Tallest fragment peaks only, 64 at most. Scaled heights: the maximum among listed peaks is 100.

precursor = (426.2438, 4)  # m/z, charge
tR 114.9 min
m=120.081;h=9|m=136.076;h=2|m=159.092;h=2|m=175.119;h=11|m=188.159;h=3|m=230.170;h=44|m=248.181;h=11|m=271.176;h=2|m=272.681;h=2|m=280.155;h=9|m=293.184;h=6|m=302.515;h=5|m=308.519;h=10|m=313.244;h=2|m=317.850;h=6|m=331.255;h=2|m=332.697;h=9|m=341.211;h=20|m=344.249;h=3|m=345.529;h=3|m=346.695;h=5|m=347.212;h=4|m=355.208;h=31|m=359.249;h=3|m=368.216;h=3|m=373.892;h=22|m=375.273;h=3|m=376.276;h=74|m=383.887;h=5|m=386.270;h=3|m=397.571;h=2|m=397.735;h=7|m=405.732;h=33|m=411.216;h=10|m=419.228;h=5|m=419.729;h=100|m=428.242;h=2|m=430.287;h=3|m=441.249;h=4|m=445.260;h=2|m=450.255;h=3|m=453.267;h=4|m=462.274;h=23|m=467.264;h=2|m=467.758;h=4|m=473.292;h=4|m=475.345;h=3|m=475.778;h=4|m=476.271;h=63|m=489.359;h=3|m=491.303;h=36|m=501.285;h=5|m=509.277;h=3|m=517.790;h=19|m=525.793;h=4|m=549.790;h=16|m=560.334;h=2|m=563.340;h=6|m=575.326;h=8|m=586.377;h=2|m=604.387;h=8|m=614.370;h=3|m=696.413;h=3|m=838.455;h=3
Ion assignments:
y1 +K(tmt): 376.276
y2 +D: 491.303
y3 +L: 604.387
b1 +(tmt)-R: 386.270
b3(2+) +WH: 355.208
b4 +E: 838.455
b4(2+): 419.729
b4(3+): 280.155
b5(2+) +L: 476.271
b5(3+): 317.850
b6(2+) +M(ox): 549.790
y1-NH3: 359.249
y2-H2O: 473.292
y3-H2O: 586.377
b3-NH3(2+): 346.695
b4-NH3(2+): 411.216
b5-H2O(2+): 467.264
b5-NH3(2+): 467.758
imm. W: 159.092
intact tag: 230.170
Ranking:
1. (tmt)-RWHELM(ox)LDK(tmt) [0.99]
Modified residues: a TMT 6/10/11-plex tag on the N-terminus, oxidation on M6 and a TMT 6/10/11-plex tag on K9 | Formula: C71[13C]8H126N18[15N]2O19S | Monoisotopic mass: 1700.9438 Da | Error: +1.4 ppm | Backbone bonds with an ion: 7 of 8 | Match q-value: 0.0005 | From protein: Acid ceramidase (ASAH1, Q13510) | Location: 61-69 | Organism: Homo sapiens | Measured neutral mass: 1700.946 Da | Residues the ladder does not order: W2-H3

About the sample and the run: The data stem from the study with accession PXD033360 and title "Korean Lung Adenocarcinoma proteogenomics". The sample was sourced from Homo sapiens. Digestion enzyme: trypsin. Mass spectrometer Q Exactive, fragmentation HCD.